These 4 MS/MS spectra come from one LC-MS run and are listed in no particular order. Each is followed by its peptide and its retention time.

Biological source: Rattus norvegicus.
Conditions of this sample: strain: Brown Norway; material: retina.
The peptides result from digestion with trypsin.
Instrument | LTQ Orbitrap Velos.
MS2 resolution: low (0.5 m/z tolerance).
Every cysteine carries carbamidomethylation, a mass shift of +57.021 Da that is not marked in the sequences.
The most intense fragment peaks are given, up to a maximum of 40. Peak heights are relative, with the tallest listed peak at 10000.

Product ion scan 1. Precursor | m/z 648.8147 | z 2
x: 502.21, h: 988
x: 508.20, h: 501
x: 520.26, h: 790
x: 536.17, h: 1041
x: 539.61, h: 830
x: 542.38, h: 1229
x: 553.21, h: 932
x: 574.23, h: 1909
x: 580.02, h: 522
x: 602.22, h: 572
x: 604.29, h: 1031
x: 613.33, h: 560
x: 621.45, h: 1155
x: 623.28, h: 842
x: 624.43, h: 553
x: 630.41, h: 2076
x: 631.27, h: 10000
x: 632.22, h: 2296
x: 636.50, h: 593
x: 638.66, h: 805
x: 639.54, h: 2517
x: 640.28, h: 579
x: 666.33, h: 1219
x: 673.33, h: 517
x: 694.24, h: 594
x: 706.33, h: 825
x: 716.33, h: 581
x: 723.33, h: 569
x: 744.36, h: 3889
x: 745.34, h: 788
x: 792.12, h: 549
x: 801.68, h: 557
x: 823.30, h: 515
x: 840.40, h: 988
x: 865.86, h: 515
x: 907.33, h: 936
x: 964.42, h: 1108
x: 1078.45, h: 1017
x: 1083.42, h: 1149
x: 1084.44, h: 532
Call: AFNGYLGPDQSK, probability 99%
Peak identities:
x: 502.21, h: 988, ann: n/a
x: 508.20, h: 501, ann: n/a
x: 520.26, h: 790, ann: n/a
x: 536.17, h: 1041, ann: b(5)-NH3
x: 539.61, h: 830, ann: n/a
x: 542.38, h: 1229, ann: n/a
x: 553.21, h: 932, ann: b(5)
x: 574.23, h: 1909, ann: y(5)
x: 580.02, h: 522, ann: n/a
x: 602.22, h: 572, ann: n/a
x: 604.29, h: 1031, ann: y(11)-H2O²⁺
x: 613.33, h: 560, ann: n/a
x: 621.45, h: 1155, ann: n/a
x: 623.28, h: 842, ann: n/a
x: 624.43, h: 553, ann: n/a
x: 630.41, h: 2076, ann: n/a
x: 631.27, h: 10000, ann: y(6)
x: 632.22, h: 2296, ann: y(6) M+1
x: 636.50, h: 593, ann: n/a
x: 638.66, h: 805, ann: n/a
x: 639.54, h: 2517, ann: n/a
x: 640.28, h: 579, ann: n/a
x: 666.33, h: 1219, ann: b(6)
x: 673.33, h: 517, ann: n/a
x: 694.24, h: 594, ann: n/a
x: 706.33, h: 825, ann: b(7)-NH3
x: 716.33, h: 581, ann: n/a
x: 723.33, h: 569, ann: b(7)
x: 744.36, h: 3889, ann: y(7)
x: 745.34, h: 788, ann: y(7) M+1
x: 792.12, h: 549, ann: n/a
x: 801.68, h: 557, ann: n/a
x: 823.30, h: 515, ann: n/a
x: 840.40, h: 988, ann: n/a
x: 865.86, h: 515, ann: n/a
x: 907.33, h: 936, ann: y(8)
x: 964.42, h: 1108, ann: y(9)
x: 1078.45, h: 1017, ann: y(10)
x: 1083.42, h: 1149, ann: n/a
x: 1084.44, h: 532, ann: n/a
RT (min): 29.1

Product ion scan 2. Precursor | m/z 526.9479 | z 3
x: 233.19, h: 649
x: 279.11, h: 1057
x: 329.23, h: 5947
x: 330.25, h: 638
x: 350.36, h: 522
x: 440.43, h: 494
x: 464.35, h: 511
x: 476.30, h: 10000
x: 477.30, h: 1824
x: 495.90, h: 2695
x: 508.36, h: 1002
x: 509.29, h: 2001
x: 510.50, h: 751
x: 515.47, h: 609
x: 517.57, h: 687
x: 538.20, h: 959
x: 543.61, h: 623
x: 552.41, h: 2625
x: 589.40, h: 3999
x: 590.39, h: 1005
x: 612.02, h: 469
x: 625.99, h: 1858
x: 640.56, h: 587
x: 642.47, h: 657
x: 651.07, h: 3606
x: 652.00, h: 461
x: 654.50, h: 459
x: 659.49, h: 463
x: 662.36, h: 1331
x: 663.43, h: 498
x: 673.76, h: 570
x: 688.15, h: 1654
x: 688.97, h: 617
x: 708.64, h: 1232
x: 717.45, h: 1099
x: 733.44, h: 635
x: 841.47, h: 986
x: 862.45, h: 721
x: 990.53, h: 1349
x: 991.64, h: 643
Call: YDGKVVAEQLFGPR, probability 99%
Peak identities:
x: 233.19, h: 649, ann: n/a
x: 279.11, h: 1057, ann: b(2)
x: 329.23, h: 5947, ann: y(3)
x: 330.25, h: 638, ann: n/a
x: 350.36, h: 522, ann: n/a
x: 440.43, h: 494, ann: n/a
x: 464.35, h: 511, ann: b(4)
x: 476.30, h: 10000, ann: y(4)
x: 477.30, h: 1824, ann: y(4) M+1
x: 495.90, h: 2695, ann: b(9)²⁺
x: 508.36, h: 1002, ann: n/a
x: 509.29, h: 2001, ann: n/a
x: 510.50, h: 751, ann: n/a
x: 515.47, h: 609, ann: n/a
x: 517.57, h: 687, ann: n/a
x: 538.20, h: 959, ann: n/a
x: 543.61, h: 623, ann: n/a
x: 552.41, h: 2625, ann: b(10)²⁺
x: 589.40, h: 3999, ann: y(5)
x: 590.39, h: 1005, ann: y(5) M+1
x: 612.02, h: 469, ann: n/a
x: 625.99, h: 1858, ann: b(11)²⁺
x: 640.56, h: 587, ann: n/a
x: 642.47, h: 657, ann: n/a
x: 651.07, h: 3606, ann: y(12)²⁺
x: 652.00, h: 461, ann: n/a
x: 654.50, h: 459, ann: b(12)²⁺
x: 659.49, h: 463, ann: n/a
x: 662.36, h: 1331, ann: b(6)
x: 663.43, h: 498, ann: b(6) M+1
x: 673.76, h: 570, ann: n/a
x: 688.15, h: 1654, ann: n/a
x: 688.97, h: 617, ann: n/a
x: 708.64, h: 1232, ann: y(13)²⁺
x: 717.45, h: 1099, ann: y(6)
x: 733.44, h: 635, ann: b(7)
x: 841.47, h: 986, ann: n/a
x: 862.45, h: 721, ann: b(8)
x: 990.53, h: 1349, ann: b(9)
x: 991.64, h: 643, ann: b(9) M+1
RT (min): 38.9

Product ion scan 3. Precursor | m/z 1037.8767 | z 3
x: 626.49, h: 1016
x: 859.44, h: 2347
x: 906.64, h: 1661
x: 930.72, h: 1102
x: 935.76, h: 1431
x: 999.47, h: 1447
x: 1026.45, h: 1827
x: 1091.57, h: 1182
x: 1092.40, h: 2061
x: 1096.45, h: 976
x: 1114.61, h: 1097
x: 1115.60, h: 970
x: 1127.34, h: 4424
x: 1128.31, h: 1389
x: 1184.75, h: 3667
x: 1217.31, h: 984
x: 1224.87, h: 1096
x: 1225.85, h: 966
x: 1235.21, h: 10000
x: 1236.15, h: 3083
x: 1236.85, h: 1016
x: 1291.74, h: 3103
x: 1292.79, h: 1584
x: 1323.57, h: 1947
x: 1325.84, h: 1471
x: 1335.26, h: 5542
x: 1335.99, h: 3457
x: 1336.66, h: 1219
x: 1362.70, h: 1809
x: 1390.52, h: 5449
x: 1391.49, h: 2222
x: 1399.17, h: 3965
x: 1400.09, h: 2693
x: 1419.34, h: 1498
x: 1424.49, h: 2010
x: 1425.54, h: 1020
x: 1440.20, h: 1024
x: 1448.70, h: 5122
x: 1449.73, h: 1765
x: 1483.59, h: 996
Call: SKVQSLTDALAQSSASLTSSQDKNLYLQK, probability 99%
Peak identities:
x: 626.49, h: 1016, ann: n/a
x: 859.44, h: 2347, ann: b(8)
x: 906.64, h: 1661, ann: y(7)
x: 930.72, h: 1102, ann: n/a
x: 935.76, h: 1431, ann: y(17)²⁺
x: 999.47, h: 1447, ann: y(18)²⁺
x: 1026.45, h: 1827, ann: n/a
x: 1091.57, h: 1182, ann: y(20)²⁺
x: 1092.40, h: 2061, ann: n/a
x: 1096.45, h: 976, ann: b(11)-H2O
x: 1114.61, h: 1097, ann: b(11)
x: 1115.60, h: 970, ann: b(11) M+1
x: 1127.34, h: 4424, ann: y(21)²⁺
x: 1128.31, h: 1389, ann: n/a
x: 1184.75, h: 3667, ann: y(22)²⁺
x: 1217.31, h: 984, ann: n/a
x: 1224.87, h: 1096, ann: b(24)²⁺
x: 1225.85, h: 966, ann: n/a
x: 1235.21, h: 10000, ann: y(23)²⁺
x: 1236.15, h: 3083, ann: n/a
x: 1236.85, h: 1016, ann: y(10)
x: 1291.74, h: 3103, ann: y(24)²⁺
x: 1292.79, h: 1584, ann: n/a
x: 1323.57, h: 1947, ann: y(11)
x: 1325.84, h: 1471, ann: n/a
x: 1335.26, h: 5542, ann: y(25)²⁺
x: 1335.99, h: 3457, ann: n/a
x: 1336.66, h: 1219, ann: n/a
x: 1362.70, h: 1809, ann: b(26)²⁺
x: 1390.52, h: 5449, ann: n/a
x: 1391.49, h: 2222, ann: n/a
x: 1399.17, h: 3965, ann: y(26)²⁺
x: 1400.09, h: 2693, ann: n/a
x: 1419.34, h: 1498, ann: b(27)²⁺
x: 1424.49, h: 2010, ann: y(12)
x: 1425.54, h: 1020, ann: y(12) M+1
x: 1440.20, h: 1024, ann: n/a
x: 1448.70, h: 5122, ann: y(27)²⁺
x: 1449.73, h: 1765, ann: n/a
x: 1483.59, h: 996, ann: b(28)²⁺
RT (min): 48.3

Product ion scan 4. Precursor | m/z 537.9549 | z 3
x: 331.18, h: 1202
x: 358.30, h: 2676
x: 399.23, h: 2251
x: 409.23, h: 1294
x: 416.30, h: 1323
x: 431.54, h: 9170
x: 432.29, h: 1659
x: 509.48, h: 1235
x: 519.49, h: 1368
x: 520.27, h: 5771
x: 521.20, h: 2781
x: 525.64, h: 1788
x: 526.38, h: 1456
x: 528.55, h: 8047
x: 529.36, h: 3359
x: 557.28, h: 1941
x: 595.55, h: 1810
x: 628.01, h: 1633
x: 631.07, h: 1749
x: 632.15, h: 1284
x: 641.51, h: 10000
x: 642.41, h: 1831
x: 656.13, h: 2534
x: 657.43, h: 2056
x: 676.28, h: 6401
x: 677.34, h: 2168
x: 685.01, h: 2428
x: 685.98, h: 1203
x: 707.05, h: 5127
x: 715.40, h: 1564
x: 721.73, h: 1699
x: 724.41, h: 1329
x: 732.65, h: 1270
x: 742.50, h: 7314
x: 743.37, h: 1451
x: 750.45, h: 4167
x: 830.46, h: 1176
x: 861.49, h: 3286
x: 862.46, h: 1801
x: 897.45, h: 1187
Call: KAMPEPQDGELKIR, probability 99%
Peak identities:
x: 331.18, h: 1202, ann: b(3)
x: 358.30, h: 2676, ann: y(6)²⁺
x: 399.23, h: 2251, ann: y(3)-NH3
x: 409.23, h: 1294, ann: n/a
x: 416.30, h: 1323, ann: y(3)
x: 431.54, h: 9170, ann: n/a
x: 432.29, h: 1659, ann: n/a
x: 509.48, h: 1235, ann: n/a
x: 519.49, h: 1368, ann: n/a
x: 520.27, h: 5771, ann: n/a
x: 521.20, h: 2781, ann: n/a
x: 525.64, h: 1788, ann: n/a
x: 526.38, h: 1456, ann: n/a
x: 528.55, h: 8047, ann: y(9)²⁺
x: 529.36, h: 3359, ann: n/a
x: 557.28, h: 1941, ann: b(5)
x: 595.55, h: 1810, ann: n/a
x: 628.01, h: 1633, ann: n/a
x: 631.07, h: 1749, ann: n/a
x: 632.15, h: 1284, ann: n/a
x: 641.51, h: 10000, ann: y(11)²⁺
x: 642.41, h: 1831, ann: n/a
x: 656.13, h: 2534, ann: n/a
x: 657.43, h: 2056, ann: n/a
x: 676.28, h: 6401, ann: n/a
x: 677.34, h: 2168, ann: n/a
x: 685.01, h: 2428, ann: n/a
x: 685.98, h: 1203, ann: n/a
x: 707.05, h: 5127, ann: y(12)²⁺
x: 715.40, h: 1564, ann: y(6)
x: 721.73, h: 1699, ann: n/a
x: 724.41, h: 1329, ann: n/a
x: 732.65, h: 1270, ann: n/a
x: 742.50, h: 7314, ann: y(13)²⁺
x: 743.37, h: 1451, ann: n/a
x: 750.45, h: 4167, ann: n/a
x: 830.46, h: 1176, ann: y(7)
x: 861.49, h: 3286, ann: n/a
x: 862.46, h: 1801, ann: n/a
x: 897.45, h: 1187, ann: b(8)
RT (min): 23.6